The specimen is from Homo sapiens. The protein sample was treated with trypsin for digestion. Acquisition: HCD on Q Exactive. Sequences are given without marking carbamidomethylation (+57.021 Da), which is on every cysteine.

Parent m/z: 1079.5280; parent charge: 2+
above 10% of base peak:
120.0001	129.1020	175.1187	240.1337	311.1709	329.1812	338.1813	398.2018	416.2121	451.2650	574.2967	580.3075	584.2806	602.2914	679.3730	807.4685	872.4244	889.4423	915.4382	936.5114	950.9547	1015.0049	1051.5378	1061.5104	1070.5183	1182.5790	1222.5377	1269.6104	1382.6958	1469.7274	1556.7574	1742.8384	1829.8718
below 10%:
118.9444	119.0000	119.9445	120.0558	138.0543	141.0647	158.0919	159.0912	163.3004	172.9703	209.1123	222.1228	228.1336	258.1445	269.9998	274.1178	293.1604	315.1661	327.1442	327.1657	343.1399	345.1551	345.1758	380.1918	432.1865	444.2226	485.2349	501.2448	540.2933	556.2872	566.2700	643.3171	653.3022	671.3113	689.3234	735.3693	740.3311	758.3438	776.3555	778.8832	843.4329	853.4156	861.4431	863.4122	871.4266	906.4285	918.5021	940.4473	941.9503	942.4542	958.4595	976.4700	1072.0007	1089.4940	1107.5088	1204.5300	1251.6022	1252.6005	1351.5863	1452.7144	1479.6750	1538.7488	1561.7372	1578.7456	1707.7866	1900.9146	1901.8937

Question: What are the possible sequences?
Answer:
1. EKASWSSLSMDEKVELYR 0.99

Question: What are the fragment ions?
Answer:
  158.09 y1-NH3
  159.09 W immonium
  175.12 y1
  240.13 b2-H2O
  258.14 b2
  274.12 internal SW
  311.17 b3-H2O
  327.14 internal ASW-H2O
  329.18 b3
  338.18 y2
  345.16 internal ASW
  398.20 b4-H2O
  416.21 b4
  432.19 internal ASWS
  451.27 y3
  574.30 a5
  580.31 y4
  584.28 b5-H2O
  602.29 b5
  671.31 b6-H2O
  679.37 y5
  689.32 b6
  735.37 y12++
  758.34 b7-H2O
  776.36 b7
  778.88 y13++
  807.47 y6
  861.44 a8
  863.41 y14-NH3++
  871.43 b8-H2O
  889.44 b8
  906.43 y15-H2O++
  915.44 y15++
  918.50 y7-H2O
  936.51 y7
  941.95 y16-H2O++
  942.45 y16-H2O++ iso1
  950.95 y16++
  958.46 b9-H2O
  976.47 b9
  1015.00 y17++
  1051.54 y8
  1070.52 prec-H2O++
  1089.49 b10-H2O
  1107.51 b10
  1182.58 y9
  1204.53 b11-H2O
  1222.54 b11
  1251.60 y10-H2O
  1252.60 y10-H2O iso1
  1269.61 y10
  1351.59 b12
  1382.70 y11
  1469.73 y12
  1479.68 b13
  1538.75 y13-H2O
  1556.76 y13
  1578.75 b14
  1707.79 b15
  1742.84 y14
  1829.87 y15
  1900.91 y16